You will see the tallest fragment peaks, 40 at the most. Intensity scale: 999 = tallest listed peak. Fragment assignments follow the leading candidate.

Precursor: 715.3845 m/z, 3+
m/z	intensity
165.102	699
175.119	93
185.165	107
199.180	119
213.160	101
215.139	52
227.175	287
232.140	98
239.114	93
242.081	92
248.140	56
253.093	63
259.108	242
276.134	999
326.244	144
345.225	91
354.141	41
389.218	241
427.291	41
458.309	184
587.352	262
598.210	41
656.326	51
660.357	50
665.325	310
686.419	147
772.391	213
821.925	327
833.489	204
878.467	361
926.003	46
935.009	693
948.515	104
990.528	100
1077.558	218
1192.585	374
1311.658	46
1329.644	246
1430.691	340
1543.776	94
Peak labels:
y1	175.119
internal LV-CO	185.165
internal LL-CO	199.180
internal LV	213.160
internal IT	215.139
internal LL	227.175
y2	232.140
internal TH	239.114
a2	248.140
internal HD	253.093
b2-NH3	259.108
b2	276.134
internal LLV	326.244
y3	345.225
internal THD	354.141
b3	389.218
internal LVIT	427.291
y4	458.309
y5	587.352
b11^2+	656.326
y11^2+	665.325
y6	686.419
y13^2+	772.391
y14^2+	821.925
y7	833.489
y15^2+	878.467
y16-H2O^2+	926.003
y16^2+	935.009
y8	948.515
y17-NH3^2+	990.528
y9	1077.558
y10	1192.585
b11	1311.658
y11	1329.644
y12	1430.691
y13	1543.776
Proposed peptide: FQLLVITHDEDFVELLGR, very strong
Modifications: none
Elemental formula: C99H154N24O29
Matched intensity: 89%
Cleavages seen: 16 of 17
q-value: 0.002
Protein: DNA repair protein RAD50 (RAD50, Q92878)
Protein positions: 1262-1279
Organism: Homo sapiens
Precursor neutral mass: 2143.132 Da
Order not fixed by the main ion series: F1-Q2

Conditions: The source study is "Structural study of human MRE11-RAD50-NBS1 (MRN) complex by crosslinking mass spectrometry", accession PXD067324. This one is from Homo sapiens. Experimental condition: material: purified recombinant MRN complex with ATM and DNA; strain: Expi293F (expression host); treatment: BS3 crosslinking with 80 bp dsDNA, ATP and ATM; extract: in-gel trypsin digest. The peptides come from proteins digested with trypsin. Which instrument? Orbitrap Exploris 480. Multiply charged fragments may be listed at their singly charged m/z, since the data were charge-deconvoluted.